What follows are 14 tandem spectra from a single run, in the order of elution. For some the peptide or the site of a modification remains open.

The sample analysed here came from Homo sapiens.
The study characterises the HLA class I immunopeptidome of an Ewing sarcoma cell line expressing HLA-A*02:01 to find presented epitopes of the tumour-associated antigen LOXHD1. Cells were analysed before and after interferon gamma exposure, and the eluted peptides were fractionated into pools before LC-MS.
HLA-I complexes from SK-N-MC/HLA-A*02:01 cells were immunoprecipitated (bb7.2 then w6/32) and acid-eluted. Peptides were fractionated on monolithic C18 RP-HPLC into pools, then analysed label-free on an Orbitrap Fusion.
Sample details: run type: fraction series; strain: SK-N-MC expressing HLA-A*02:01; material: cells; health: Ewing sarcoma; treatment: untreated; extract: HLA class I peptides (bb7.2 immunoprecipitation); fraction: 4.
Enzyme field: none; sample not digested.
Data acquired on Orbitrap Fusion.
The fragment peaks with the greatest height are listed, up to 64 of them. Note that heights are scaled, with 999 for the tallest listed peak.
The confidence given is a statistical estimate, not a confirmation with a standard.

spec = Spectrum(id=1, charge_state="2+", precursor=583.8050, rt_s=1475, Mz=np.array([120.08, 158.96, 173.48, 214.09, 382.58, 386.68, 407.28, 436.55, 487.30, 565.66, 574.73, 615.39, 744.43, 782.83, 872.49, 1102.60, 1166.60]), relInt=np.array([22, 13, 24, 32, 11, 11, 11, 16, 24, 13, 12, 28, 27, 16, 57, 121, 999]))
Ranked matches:
- FM[+15.9949]QEKARQL (confidence 90%)
Monoisotopic mass: 1165.5914 Da; Cleavages seen: 4 of 8; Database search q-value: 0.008; Species: Homo sapiens; Neutral mass: 1165.595 Da; Stretches of unproven order: F1-M2, A6-L9
Fragment annotation:
immonium F 120.08
y4 487.30
y5 615.39
y6 744.43
y7 872.49
precursor 1166.60

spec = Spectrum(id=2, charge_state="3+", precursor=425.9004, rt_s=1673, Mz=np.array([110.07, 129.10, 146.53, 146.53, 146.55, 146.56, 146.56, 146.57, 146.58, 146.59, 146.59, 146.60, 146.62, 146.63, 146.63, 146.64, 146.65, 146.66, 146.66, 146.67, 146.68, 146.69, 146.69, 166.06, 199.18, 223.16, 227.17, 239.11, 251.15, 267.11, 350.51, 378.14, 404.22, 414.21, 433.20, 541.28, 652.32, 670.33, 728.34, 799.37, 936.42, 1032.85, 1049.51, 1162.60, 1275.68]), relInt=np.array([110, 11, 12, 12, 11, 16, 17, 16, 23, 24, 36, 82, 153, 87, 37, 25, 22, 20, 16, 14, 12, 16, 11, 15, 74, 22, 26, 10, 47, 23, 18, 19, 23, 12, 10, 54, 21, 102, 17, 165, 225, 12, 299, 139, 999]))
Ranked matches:
- LLLHEEHSRAA (confidence 99%)
Monoisotopic mass: 1274.6731 Da; Cleavages seen: 7 of 10; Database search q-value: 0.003; Species: Homo sapiens; Neutral mass: 1274.679 Da; Stretches of unproven order: S8-A11
Fragment annotation:
immonium H 110.07
a2 199.18
b2 227.17
y9+++ 350.51
y4 404.22
y5 541.28
y6-H2O 652.32
y6 670.33
y7 799.37
y8 936.42
y9 1049.51
y10 1162.60
precursor 1275.68

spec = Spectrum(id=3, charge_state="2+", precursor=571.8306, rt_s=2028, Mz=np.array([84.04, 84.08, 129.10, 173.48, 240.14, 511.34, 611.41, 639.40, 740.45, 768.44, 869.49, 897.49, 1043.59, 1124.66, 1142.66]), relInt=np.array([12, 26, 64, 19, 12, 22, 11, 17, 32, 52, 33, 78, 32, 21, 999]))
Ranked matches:
- RLLQQEEKV (confidence 90%)
Monoisotopic mass: 1141.6455 Da; Cleavages seen: 4 of 8; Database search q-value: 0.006; Species: Homo sapiens; Neutral mass: 1141.647 Da; Stretches of unproven order: R1-Q4, K8-V9
Fragment annotation:
immonium E-H2O 84.04
immonium K-NH3 84.08
b4 511.34
b5 639.40
a6 740.45
b6 768.44
a7 869.49
b7 897.49

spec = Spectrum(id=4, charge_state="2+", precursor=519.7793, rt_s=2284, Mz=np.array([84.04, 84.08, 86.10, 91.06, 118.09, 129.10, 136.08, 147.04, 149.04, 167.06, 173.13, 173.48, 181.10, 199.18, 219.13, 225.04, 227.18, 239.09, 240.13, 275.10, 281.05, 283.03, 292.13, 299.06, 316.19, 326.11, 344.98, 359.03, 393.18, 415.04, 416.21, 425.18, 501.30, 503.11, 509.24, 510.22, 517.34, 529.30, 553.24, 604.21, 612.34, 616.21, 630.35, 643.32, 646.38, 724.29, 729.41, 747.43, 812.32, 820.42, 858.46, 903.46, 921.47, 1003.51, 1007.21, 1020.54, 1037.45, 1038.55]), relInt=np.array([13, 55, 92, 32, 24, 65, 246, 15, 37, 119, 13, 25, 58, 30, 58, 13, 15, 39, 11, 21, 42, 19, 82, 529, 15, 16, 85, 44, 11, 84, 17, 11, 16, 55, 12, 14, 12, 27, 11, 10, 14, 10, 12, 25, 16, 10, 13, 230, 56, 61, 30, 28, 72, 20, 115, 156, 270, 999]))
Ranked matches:
- YQTEKGITV (confidence 95%)
Monoisotopic mass: 1037.5393 Da; Cleavages seen: 5 of 8; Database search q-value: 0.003; Species: Homo sapiens; Neutral mass: 1037.544 Da; Stretches of unproven order: Y1-Q2, K5-I7
Fragment annotation:
immonium E-H2O 84.04
immonium K-NH3 84.08
immonium L/I 86.10
y1 118.09
immonium Y 136.08
y2 219.13
b2-NH3 275.10
b2 292.13
b3 393.18
internal TEKG 416.21
y5 517.34
y6 646.38
y7-H2O 729.41
y7 747.43
b7 820.42
y8-NH3 858.46
b8-H2O 903.46
b8 921.47
precursor 1038.55

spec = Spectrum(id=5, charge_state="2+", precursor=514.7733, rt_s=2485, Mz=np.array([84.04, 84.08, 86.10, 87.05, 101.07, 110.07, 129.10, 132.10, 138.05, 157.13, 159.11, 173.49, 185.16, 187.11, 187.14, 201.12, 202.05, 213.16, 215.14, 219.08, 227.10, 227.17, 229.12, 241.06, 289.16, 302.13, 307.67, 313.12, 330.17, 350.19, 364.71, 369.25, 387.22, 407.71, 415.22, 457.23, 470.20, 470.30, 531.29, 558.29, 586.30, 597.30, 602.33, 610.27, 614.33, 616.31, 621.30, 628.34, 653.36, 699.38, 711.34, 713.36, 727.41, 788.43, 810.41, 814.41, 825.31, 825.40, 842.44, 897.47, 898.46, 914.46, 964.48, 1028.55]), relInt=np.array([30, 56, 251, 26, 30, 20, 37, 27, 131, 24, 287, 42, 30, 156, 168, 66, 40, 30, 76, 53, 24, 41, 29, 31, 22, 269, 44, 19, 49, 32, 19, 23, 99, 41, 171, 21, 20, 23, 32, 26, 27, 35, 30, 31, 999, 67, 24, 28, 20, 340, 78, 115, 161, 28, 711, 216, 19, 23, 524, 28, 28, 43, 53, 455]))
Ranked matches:
- SVDIPENRV (confidence 80%)
Neutral mass: 1027.532 Da
Fragment annotation:
immonium E-H2O 84.04
immonium L/I 86.10
immonium N 87.05
a2 159.11
b2 187.11
internal DI-CO 201.12
internal PE 227.10
internal DI 229.12
b3 302.13
y5++ 307.67
a4 387.22
b4 415.22
y5-NH3 597.30
y5 614.33
y6 727.41
y7 842.44

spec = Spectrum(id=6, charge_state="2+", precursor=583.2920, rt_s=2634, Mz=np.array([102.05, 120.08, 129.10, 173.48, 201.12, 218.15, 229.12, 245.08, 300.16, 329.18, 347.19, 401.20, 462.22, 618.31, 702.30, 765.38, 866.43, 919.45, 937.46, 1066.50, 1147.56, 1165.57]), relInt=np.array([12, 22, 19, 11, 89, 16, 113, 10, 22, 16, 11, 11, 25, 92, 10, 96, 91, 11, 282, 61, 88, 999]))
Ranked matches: no confident match
Neutral mass: 1164.569 Da

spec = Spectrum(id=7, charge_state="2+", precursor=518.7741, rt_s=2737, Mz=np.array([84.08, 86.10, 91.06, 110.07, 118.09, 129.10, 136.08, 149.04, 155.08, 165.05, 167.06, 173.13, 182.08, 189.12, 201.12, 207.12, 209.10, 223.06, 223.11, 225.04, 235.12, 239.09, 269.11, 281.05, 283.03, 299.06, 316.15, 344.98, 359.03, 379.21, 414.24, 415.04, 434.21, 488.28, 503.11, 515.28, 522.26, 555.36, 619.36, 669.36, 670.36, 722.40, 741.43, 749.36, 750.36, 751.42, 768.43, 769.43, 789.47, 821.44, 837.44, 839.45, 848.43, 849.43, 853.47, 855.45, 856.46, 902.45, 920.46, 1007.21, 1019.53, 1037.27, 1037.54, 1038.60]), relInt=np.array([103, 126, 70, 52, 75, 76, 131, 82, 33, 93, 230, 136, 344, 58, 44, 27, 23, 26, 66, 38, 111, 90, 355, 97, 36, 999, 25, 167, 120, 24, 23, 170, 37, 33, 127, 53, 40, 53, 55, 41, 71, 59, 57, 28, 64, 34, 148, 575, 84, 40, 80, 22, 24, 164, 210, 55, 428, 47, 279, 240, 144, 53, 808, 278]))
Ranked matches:
- KLGDTPGVSY (confidence 85%)
Monoisotopic mass: 1035.5237 Da; Cleavages seen: 5 of 9; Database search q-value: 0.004; Species: Homo sapiens; Neutral mass: 1035.534 Da; Stretches of unproven order: K1-D4, P6-G7
Fragment annotation:
immonium K-NH3 84.08
immonium L/I 86.10
immonium Y 136.08
y1 182.08
y2 269.11
b4 414.24
b5 515.28
y5 522.26
b7 669.36
b8 768.43
b9 855.45

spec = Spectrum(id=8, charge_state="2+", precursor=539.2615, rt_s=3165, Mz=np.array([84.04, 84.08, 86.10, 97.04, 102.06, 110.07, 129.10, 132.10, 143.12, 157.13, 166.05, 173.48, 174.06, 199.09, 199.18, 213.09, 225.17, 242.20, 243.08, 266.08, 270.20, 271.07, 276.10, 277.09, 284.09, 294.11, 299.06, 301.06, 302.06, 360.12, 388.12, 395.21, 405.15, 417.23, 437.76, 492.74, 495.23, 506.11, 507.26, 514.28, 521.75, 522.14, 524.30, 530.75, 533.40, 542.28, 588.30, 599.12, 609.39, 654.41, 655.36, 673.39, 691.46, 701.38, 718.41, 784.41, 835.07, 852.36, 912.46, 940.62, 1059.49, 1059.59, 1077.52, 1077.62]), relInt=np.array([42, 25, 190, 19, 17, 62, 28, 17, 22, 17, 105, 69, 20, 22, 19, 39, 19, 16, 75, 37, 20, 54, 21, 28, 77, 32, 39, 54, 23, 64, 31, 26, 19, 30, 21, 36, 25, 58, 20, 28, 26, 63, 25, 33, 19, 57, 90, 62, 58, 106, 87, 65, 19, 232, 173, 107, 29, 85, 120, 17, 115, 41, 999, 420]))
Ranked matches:
- TLPETLEQM[+15.9949] (confidence 60%)
Neutral mass: 1076.508 Da
Fragment annotation:
immonium E-H2O 84.04
immonium L/I 86.10
immonium E 102.06
y1 166.05
y2-H2O 276.10
y2-NH3 277.09
y2 294.11
y3-H2O 405.15
precursor-CH4SO++ 507.26
precursor-NH3++ 530.75
b5 542.28
b6 655.36
b7 784.41
b8 912.46

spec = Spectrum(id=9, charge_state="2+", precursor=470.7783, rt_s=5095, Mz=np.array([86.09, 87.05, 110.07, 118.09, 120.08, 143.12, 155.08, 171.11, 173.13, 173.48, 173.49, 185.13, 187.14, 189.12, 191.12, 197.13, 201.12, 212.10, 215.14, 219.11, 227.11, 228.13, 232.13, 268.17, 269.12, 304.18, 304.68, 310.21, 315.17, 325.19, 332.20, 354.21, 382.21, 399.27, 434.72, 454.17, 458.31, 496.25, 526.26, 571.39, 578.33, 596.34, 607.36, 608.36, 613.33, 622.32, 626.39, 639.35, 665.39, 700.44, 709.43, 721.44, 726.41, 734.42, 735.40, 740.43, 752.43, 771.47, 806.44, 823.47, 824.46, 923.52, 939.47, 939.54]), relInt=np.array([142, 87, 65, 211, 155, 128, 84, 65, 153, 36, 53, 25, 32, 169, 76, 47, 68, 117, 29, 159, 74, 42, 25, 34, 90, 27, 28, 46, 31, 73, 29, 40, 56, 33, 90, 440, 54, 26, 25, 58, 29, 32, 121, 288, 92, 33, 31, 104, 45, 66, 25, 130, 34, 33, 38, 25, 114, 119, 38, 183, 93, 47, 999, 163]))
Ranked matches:
- SLNPNLLAV (confidence 95%)
Monoisotopic mass: 939.5389 Da; Cleavages seen: 6 of 8; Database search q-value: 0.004; Species: Homo sapiens; Neutral mass: 939.542 Da; Stretches of unproven order: S1-L2, P4-N5
Fragment annotation:
immonium N 87.05
y1 118.09
a2 173.13
y2 189.12
b2 201.12
b3 315.17
internal LNP 325.19
b5 526.26
b6-NH3 622.32
y6 626.39
b6 639.35
b7-H2O 734.42
b7-NH3 735.40
y7 740.43
b7 752.43
b8-NH3 806.44
b8 823.47
Apparently also in the isolation window: GLAELLRVA (2+, m/z 471.29): b2 171.11, y4 458.31, y5 571.39, y6 700.44, y7 771.47

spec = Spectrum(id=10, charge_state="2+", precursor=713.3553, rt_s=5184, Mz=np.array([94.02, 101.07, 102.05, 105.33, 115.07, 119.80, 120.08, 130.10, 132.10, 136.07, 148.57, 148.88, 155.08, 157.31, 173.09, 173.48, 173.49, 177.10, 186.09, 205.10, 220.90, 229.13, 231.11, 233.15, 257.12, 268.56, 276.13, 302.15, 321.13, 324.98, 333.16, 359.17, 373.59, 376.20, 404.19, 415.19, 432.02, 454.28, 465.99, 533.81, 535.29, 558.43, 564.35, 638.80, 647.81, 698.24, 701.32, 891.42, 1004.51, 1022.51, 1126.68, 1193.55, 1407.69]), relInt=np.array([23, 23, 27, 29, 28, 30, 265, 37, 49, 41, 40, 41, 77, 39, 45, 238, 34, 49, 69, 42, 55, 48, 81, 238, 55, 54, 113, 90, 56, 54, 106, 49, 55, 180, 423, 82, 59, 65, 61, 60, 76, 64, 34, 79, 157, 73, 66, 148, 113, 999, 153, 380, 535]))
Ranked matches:
- GAFGAPGFNTTTATL (confidence 90%)
Monoisotopic mass: 1424.6936 Da; Cleavages seen: 5 of 14; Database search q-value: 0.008; Species: Homo sapiens; Neutral mass: 1424.696 Da; Stretches of unproven order: G1-F3, P6-A13
Fragment annotation:
a2 101.07
immonium F 120.08
y1 132.10
internal PG 155.08
internal TA 173.09
internal FG-CO 177.10
internal FG 205.10
y2 233.15
b3 276.13
internal PGF 302.15
b4 333.16
a5 376.20
b5 404.19
y10-H2O 1004.51
y10 1022.51
b13 1193.55

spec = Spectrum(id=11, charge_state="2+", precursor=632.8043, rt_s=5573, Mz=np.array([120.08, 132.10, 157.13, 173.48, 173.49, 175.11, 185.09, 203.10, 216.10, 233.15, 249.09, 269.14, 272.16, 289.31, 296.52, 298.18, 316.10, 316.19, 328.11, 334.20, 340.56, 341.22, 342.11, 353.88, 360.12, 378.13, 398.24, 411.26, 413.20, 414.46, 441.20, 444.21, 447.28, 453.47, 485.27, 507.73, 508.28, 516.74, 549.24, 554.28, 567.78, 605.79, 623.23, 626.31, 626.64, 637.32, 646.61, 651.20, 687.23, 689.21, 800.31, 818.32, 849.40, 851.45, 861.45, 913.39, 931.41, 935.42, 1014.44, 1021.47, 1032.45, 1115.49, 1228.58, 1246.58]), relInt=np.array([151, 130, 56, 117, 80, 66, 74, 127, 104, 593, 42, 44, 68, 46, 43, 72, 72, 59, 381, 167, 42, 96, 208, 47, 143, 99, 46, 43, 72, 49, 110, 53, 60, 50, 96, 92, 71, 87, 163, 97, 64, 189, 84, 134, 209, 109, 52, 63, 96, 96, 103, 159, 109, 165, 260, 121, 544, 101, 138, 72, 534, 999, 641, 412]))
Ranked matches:
- ETM[+15.9949]PDDLLTTL (confidence 98%)
Monoisotopic mass: 1263.5904 Da; Cleavages seen: 5 of 10; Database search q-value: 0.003; Species: Homo sapiens; Neutral mass: 1263.594 Da; Stretches of unproven order: E1-M3, P4-L7
Fragment annotation:
y1 132.10
a2 203.10
y2 233.15
internal TM[+15.9949] 249.09
y3-H2O 316.19
internal PDD 328.11
y3 334.20
b3-H2O 360.12
b3 378.13
internal PDDL 441.20
y4 447.28
internal PDDLL 554.28
b6-H2O 687.23
b7-H2O 800.31
b7 818.32
b8-H2O 913.39
b8 931.41
b9-H2O 1014.44
b9 1032.45
b10-H2O 1115.49

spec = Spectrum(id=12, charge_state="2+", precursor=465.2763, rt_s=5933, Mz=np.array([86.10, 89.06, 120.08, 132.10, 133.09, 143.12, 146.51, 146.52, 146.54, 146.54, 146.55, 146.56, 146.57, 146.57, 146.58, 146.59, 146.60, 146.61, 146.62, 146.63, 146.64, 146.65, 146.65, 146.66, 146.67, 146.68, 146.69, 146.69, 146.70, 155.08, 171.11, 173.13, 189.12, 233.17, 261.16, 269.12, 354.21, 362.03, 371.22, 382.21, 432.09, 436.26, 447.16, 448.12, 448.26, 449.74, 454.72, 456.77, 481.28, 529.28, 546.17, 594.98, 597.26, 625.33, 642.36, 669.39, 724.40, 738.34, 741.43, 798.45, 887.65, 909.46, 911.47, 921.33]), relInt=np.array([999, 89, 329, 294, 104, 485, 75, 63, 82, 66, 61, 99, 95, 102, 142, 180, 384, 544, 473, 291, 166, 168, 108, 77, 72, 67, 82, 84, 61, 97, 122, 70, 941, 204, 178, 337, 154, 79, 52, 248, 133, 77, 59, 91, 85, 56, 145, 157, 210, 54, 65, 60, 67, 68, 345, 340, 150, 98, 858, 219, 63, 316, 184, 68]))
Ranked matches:
- FLPGNLVGI (confidence 90%)
Monoisotopic mass: 928.5382 Da; Cleavages seen: 5 of 8; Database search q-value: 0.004; Species: Homo sapiens; Neutral mass: 928.538 Da; Stretches of unproven order: F1-L2, P3-N5
Fragment annotation:
immonium L/I 86.10
immonium F 120.08
y1 132.10
internal PG 155.08
y2-H2O 171.11
y2 189.12
a2 233.17
b2 261.16
internal PGN 269.12
internal LPGN 382.21
internal PGNLV 481.28
b5 529.28
b6-NH3 625.33
b6 642.36
y7 669.39
b7-NH3 724.40
b7 741.43
b8 798.45

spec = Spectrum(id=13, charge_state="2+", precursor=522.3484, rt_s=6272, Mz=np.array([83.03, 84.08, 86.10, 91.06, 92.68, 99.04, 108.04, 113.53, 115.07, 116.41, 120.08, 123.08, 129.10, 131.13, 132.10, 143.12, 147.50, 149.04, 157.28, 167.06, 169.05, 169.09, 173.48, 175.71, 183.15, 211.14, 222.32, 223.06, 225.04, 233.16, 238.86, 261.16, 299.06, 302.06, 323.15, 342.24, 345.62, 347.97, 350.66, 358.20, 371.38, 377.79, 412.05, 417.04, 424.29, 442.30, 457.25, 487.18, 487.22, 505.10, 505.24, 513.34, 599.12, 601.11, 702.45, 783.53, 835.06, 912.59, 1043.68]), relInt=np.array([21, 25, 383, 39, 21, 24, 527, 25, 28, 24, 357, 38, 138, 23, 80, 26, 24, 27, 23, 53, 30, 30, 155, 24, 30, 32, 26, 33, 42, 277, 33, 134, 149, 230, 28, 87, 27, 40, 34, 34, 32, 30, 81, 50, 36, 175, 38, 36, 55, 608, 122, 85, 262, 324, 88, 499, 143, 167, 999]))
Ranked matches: no confident match
Neutral mass: 1042.682 Da

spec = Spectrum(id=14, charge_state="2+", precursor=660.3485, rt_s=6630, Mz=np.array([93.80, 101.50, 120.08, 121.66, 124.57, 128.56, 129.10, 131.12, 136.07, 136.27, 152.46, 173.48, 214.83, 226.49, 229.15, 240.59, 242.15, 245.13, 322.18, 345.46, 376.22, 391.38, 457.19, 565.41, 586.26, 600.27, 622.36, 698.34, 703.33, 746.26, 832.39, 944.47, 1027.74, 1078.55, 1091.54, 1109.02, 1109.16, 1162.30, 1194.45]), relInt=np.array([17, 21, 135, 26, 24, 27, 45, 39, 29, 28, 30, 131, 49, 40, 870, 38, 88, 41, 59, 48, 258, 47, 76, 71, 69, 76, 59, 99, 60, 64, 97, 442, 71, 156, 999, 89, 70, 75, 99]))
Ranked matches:
- LQPETEFVFPL (confidence 90%)
Monoisotopic mass: 1318.6809 Da; Cleavages seen: 4 of 10; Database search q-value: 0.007; Species: Homo sapiens; Neutral mass: 1318.682 Da; Stretches of unproven order: L1-Q2, P3-E6, F7-V8, P10-L11
Fragment annotation:
immonium F 120.08
y2 229.15
b2 242.15
internal FP 245.13
b3-NH3 322.18
y3 376.22
internal PETE 457.19
y5 622.36
b6 698.34
internal PETEFV 703.33
b8 944.47
y9 1078.55
b9 1091.54